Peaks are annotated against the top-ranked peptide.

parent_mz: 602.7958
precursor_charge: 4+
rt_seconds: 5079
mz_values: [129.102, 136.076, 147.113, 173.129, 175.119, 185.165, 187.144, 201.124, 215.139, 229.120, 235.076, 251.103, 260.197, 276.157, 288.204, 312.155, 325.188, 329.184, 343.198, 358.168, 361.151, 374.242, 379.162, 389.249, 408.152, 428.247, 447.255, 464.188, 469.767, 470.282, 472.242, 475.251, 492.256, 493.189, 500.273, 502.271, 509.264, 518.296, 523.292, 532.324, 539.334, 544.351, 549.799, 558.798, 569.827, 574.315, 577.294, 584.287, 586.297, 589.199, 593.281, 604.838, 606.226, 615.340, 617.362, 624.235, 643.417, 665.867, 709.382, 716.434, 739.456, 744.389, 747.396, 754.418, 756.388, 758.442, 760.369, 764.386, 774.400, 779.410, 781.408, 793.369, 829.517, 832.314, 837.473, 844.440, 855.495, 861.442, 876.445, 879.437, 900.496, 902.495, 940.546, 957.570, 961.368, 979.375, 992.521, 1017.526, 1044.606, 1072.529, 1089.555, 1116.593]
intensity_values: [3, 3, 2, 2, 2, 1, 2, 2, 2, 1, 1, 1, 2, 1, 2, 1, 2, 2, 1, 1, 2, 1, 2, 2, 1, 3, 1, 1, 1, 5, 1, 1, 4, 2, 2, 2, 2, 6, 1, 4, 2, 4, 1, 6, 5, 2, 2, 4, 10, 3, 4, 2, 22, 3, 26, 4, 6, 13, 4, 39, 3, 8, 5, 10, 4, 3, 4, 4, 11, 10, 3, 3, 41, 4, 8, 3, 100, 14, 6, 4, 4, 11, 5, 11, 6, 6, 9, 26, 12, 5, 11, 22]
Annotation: 147.113 (y1 +K), 276.157 (y2 +E), 574.315 (y5 +GQL), 774.400 (y7 +EA), 902.495 (y8 +K), 1017.526 (y9 +D), 509.264 (y9^2+), 1116.593 (y10 +V), 558.798 (y10^2+), 615.340 (y11^2+ +L), 665.867 (y12^2+ +T), 844.440 (y15^2+ +EEV), 760.369 (y20^3+), 624.235 (b5), 361.151 (b6^2+ +P), 979.375 (b8 +EE), 129.102 (y1-H2O), 500.273 (y4-NH3), 756.388 (y7-H2O), 549.799 (y10-H2O^2+), 606.226 (b5-H2O), 832.314 (b7-H2O), 961.368 (b8-H2O), 329.184 (KEA internal), 343.198 (VDK internal), 472.242 (VDKE internal)
Match: EDQHNPEEVTLVDKEAGQLEK, probability 99%
Mods: none; Chemical formula: C101H162N28O40; Theoretical neutral mass: 2407.1503 Da; Mass error: +1.6 ppm; Share of listed intensity explained: 27%; Backbone bonds with an ion: 13 of 20; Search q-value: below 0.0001; Protein: Sodium/hydrogen exchanger NHE2 (TGRH88_003110, A0A7J6KCQ7); Precursor neutral mass: 2407.154 Da

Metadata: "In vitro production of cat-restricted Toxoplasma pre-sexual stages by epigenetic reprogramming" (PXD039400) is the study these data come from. Organisms in this study: Homo sapiens and Toxoplasma gondii RH. The proteins underwent trypsin digestion. Measured on Q Exactive HF.